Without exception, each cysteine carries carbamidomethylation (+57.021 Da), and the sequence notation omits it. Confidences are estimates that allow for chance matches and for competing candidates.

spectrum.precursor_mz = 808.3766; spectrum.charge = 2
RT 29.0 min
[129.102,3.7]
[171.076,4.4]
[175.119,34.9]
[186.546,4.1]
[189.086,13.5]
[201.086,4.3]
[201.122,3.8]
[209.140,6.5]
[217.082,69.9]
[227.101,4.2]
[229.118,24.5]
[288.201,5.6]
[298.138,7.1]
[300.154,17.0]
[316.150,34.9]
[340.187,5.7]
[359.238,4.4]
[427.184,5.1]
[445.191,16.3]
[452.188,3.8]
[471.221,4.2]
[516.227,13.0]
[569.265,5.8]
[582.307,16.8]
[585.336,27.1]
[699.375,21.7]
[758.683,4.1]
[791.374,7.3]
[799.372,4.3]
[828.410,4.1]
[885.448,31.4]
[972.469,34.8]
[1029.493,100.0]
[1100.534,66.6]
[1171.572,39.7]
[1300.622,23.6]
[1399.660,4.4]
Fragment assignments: 175.119: y1 +R; 288.201: y2 +L; 359.238: y3 +A; 585.336: y5 +PE; 699.375: y6 +N; 828.410: y7 +E; 885.448: y8 +G; 972.469: y9 +S; 1029.493: y10 +G; 1100.534: y11 +A; 1171.572: y12 +A; 1300.622: y13 +E; 1399.660: y14 +V; 217.082: b2 +SE; 316.150: b3 +V; 445.191: b4 +E; 516.227: b5 +A; 298.138: b3-H2O; 427.184: b4-H2O; 569.265: b6-H2O; 189.086: a2; 799.372: precursor-H2O^2+; 201.086: int. EA; 201.122: int. EV-CO; 227.101: int. PE; 229.118: int. EV; 300.154: int. VEA
Likeliest peptide: SEVEAAGSGENPEALR
P(correct): 0.90
Modifications: none | Chemical formula: C65H106N20O28 | Monoisotopic mass: 1614.7485 Da | Precursor error: -6.1 ppm | Explained intensity: 91% | Residues the ladder does not order: S1-E2, P12-E13

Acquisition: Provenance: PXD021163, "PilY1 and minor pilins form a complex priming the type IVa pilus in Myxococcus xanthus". Organism(s): Myxococcus xanthus DK 1622. The sample: strain: DK1622 derivative. Digestion: trypsin. Acquired on Q Exactive.